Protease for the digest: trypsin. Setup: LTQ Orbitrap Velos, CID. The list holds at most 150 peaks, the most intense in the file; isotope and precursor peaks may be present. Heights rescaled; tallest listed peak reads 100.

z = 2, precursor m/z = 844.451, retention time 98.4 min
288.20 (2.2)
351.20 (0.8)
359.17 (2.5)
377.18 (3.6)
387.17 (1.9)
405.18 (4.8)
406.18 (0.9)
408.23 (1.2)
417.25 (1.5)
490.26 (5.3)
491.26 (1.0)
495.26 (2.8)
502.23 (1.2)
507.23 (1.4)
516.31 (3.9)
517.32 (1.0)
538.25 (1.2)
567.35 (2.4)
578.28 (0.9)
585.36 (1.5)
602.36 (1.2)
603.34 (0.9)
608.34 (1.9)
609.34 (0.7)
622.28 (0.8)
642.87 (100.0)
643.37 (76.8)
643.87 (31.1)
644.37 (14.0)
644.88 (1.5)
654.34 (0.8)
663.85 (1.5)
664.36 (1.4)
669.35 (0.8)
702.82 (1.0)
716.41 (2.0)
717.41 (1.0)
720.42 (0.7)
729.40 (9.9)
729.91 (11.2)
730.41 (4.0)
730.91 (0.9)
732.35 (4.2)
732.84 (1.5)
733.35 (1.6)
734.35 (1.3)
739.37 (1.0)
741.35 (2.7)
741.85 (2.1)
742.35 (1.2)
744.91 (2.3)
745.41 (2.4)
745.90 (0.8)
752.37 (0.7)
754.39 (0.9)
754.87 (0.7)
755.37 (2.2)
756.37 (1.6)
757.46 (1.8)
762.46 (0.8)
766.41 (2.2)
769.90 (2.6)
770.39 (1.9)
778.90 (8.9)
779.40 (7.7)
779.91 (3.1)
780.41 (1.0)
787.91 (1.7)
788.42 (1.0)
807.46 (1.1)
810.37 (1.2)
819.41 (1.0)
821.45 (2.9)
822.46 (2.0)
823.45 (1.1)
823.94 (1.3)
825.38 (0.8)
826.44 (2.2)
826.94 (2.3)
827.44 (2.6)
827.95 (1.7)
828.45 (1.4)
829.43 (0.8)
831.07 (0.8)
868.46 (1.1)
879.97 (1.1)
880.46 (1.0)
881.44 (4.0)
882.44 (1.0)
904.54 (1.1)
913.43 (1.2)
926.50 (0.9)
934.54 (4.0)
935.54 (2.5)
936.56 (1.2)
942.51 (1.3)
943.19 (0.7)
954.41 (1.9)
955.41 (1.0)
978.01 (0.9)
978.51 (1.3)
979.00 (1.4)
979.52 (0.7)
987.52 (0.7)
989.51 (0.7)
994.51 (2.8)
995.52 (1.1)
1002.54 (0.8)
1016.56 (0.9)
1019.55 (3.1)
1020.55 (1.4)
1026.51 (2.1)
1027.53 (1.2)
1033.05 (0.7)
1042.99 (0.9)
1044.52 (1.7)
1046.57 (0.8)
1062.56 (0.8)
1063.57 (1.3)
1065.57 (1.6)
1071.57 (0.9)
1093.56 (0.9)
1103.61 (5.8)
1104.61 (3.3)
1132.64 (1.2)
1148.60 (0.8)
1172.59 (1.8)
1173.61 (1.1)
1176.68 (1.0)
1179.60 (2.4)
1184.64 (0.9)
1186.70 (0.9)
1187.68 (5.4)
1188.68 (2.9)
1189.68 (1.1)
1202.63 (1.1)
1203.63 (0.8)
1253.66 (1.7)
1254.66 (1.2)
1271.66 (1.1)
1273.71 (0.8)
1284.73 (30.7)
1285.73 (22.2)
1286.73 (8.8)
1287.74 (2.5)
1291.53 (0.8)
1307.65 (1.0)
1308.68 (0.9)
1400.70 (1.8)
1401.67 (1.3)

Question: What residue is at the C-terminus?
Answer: That is leucine or isoleucine (L/I).

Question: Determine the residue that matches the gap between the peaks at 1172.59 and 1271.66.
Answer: They sit 99.07 apart, and that matches valine (V) (residue mass 99.07).

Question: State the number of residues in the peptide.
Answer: A total of 14 residues.

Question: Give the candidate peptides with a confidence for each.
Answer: Q[Deamidated]TPVELDFLQVERL
Certainty: probable, 95%

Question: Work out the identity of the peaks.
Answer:
288.20,y2
417.25,y3
516.31,y4
757.46,y6
1019.55,y8
1132.64,y9
729.40,y12++
669.35,b6
1044.52,b9
1172.59,b10
1271.66,b11
1400.70,b12
778.90,b13++
1002.54,y8-NH3
538.25,b5-H2O
913.43,b8-H2O
1026.51,b9-H2O
1253.66,b11-H2O
769.90,b13-H2O++
517.32,y4 isotope
729.91,y12++ isotope
730.41,y12++ 2nd isotope
730.91,y12++ 3rd isotope
770.39,b13-H2O++ isotope
779.40,b13++ isotope
779.91,b13++ 2nd isotope
780.41,b13++ 3rd isotope
1020.55,y8 isotope
1254.66,b11-H2O isotope